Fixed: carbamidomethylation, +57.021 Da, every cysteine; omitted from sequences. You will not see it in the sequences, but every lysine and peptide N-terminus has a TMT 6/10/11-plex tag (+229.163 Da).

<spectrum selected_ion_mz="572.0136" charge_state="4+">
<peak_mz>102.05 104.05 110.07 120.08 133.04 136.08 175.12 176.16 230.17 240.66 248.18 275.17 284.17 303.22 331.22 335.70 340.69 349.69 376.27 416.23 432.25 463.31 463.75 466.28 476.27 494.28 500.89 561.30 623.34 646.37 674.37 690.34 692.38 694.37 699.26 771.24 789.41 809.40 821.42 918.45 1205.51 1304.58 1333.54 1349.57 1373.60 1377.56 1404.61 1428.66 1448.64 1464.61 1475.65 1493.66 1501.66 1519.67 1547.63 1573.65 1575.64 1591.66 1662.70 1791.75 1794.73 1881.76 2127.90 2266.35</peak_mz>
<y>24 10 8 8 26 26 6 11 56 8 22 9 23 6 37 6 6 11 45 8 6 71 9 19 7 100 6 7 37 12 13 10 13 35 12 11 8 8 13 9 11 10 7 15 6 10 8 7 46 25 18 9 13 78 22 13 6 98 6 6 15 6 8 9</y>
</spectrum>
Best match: no peptide assigned

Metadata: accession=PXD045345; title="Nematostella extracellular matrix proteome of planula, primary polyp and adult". Species sampled: Nematostella vectensis. Experimental condition: material: decellularized mesoglea (extracellular matrix). Proteins were cut into peptides with trypsin. The mass spectrometer used for acquisition was Q Exactive.